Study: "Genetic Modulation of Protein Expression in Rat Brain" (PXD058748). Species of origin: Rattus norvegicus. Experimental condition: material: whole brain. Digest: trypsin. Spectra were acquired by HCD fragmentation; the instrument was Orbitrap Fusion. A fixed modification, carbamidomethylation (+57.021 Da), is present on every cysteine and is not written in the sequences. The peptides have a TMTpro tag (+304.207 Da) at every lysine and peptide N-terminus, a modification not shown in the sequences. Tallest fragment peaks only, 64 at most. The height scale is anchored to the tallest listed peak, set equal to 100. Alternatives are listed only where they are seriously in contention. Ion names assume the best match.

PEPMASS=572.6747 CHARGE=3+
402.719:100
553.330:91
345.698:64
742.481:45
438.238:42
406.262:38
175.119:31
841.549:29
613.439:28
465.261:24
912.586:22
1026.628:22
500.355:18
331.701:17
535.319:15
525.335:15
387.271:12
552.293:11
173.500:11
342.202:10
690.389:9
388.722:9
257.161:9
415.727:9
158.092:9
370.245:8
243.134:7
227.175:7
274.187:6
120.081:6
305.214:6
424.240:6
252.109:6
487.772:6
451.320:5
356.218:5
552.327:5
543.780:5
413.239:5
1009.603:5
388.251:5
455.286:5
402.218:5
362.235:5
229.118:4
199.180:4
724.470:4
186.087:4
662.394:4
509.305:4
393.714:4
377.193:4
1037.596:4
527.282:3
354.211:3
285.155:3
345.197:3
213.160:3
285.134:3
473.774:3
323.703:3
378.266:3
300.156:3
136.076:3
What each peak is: 175.119: y(1) +R, 274.187: y(2) +V, 387.271: y(3) +I, 500.355: y(4) +I, 613.439: y(5) +L, 742.481: y(6) +E, 841.549: y(7) +V, 912.586: y(8) +A, 1026.628: y(9) +N, 406.262: b(1) +T, 553.330: b(2) +F, 690.389: b(3) +H, 345.698: b(3)(2+), 402.719: b(4)(2+) +N, 438.238: b(5)(2+) +A, 487.772: b(6)(2+) +V, 552.293: b(7)(2+) +E, 158.092: y(1)-17, 257.161: y(2)-17, 370.245: y(3)-17, 724.470: y(6)-18, 1009.603: y(9)-17, 535.319: b(2)-18, 393.714: b(4)-18(2+), 543.780: b(7)-17(2+), 378.266: a(1), 525.335: a(2), 662.394: a(3), 186.087: int. NA, 199.180: int. LI-28, 213.160: int. IV, 227.175: int. LI, 229.118: int. VE, 243.134: int. EL, 252.109: int. HN, 285.134: int. FH, 285.155: int. NAV, 300.156: int. AVE, 342.202: int. VEL, 356.218: int. ELI, 413.239: int. AVEL, 455.286: int. VELI, 120.081: imm F, 305.214: intact tag
Best hit: TFHNAVELIIVR
Probability: 0.99
Modifications: only the fixed ones
Theoretical neutral mass: 1715.0055 Da
Precursor error: -1.9 ppm
Intensity explained: 85%
Observed mass: 1715.002 Da